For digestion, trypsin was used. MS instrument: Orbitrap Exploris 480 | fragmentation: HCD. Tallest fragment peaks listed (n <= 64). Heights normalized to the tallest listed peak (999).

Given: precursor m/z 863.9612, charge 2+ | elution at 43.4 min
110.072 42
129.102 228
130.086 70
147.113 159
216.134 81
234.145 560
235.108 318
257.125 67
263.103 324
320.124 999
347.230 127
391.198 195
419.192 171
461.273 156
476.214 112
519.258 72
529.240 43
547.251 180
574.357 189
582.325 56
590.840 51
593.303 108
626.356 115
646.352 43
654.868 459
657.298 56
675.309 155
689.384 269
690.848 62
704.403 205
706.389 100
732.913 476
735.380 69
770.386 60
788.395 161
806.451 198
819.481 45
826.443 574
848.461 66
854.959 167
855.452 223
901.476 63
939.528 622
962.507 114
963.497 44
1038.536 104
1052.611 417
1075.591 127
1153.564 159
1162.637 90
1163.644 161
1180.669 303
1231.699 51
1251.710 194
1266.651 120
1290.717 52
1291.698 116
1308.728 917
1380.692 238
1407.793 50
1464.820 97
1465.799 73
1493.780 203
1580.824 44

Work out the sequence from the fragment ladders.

At charge 2+, a precursor m/z of 863.9612 gives a neutral mass of 1725.908 Da.

Reading from the C-terminal end, the y series starts at water plus a proton (19.018):
y1 147.113: +128.095 = K
y2 234.145: +87.032 = S
y3 347.230: +113.085 = L/I
y4 461.273: +114.043 = N
y5 574.357: +113.084 = L/I
y6 689.384: +115.027 = D
y7 826.443: +137.059 = H
y8 939.528: +113.085 = L/I
y9 1052.611: +113.083 = L/I
y10 1180.669: +128.058 = Q
y11 1251.710: +71.041 = A
y12 1308.728: +57.018 = G
y13 1407.793: +99.065 = V
y14 1464.820: +57.027 = G
From the final y ion to the whole peptide (MH+): 262.10 = a gap, perhaps D + F, or M + M

b ladder, read from the N-terminal end, beginning with a proton (1.007):
b2 263.103: +262.096 = a gap, perhaps D + F, or M + M
b3 320.124: +57.021 = G
b4 419.192: +99.068 = V
b5 476.214: +57.022 = G
b6 547.251: +71.037 = A
b7 675.309: +128.058 = Q
b8 788.395: +113.086 = L/I
b9 901.476: +113.081 = L/I
b10 1038.536: +137.060 = H
b11 1153.564: +115.028 = D
b12 1266.651: +113.087 = L/I
b13 1380.692: +114.041 = N
b14 1493.780: +113.088 = L/I
MH+ - H2O - last b ion: 215.12 = a gap, perhaps K + S

What the steps support is <gap 262.096>GVGAQLLHDLNLSK; they leave the rest open. Leu and Ile weigh the same, so both are written L.

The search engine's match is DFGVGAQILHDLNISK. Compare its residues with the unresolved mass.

Gap 262.096 -> DF (262.095)
Calculated mass 1725.905 Da; observed 1725.908 Da.

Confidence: 99%
Peak annotations: 110.07 Imm-H | 129.10 y1-H2O | 130.09 y1-NH3 | 147.11 y1 | 216.13 y2-H2O | 234.15 y2 | 235.11 a2 | 257.13 internal-GAQ | 263.10 b2 | 320.12 b3 | 347.23 y3 | 391.20 a4 | 419.19 b4 | 461.27 y4 | 476.21 b5 | 519.26 a6 | 529.24 b6-H2O | 547.25 b6 | 574.36 y5 | 582.33 y10-NH3++ | 590.84 y10++ | 626.36 y11++ | 646.35 y12-NH3++ | 654.87 y12++ | 657.30 b7-H2O | 675.31 b7 | 689.38 y6 | 690.85 b13++ | 704.40 y13++ | 732.91 y14++ | 770.39 b8-H2O | 788.40 b8 | 806.45 y15++ | 826.44 y7 | 854.96 prec-H2O++ | 855.45 prec-NH3++ | 901.48 b9 | 939.53 y8 | 1038.54 b10 | 1052.61 y9 | 1153.56 b11 | 1163.64 y10-NH3 | 1180.67 y10 | 1251.71 y11 | 1266.65 b12 | 1290.72 y12-H2O | 1291.70 y12-NH3 | 1308.73 y12 | 1380.69 b13 | 1407.79 y13 | 1464.82 y14 | 1493.78 b14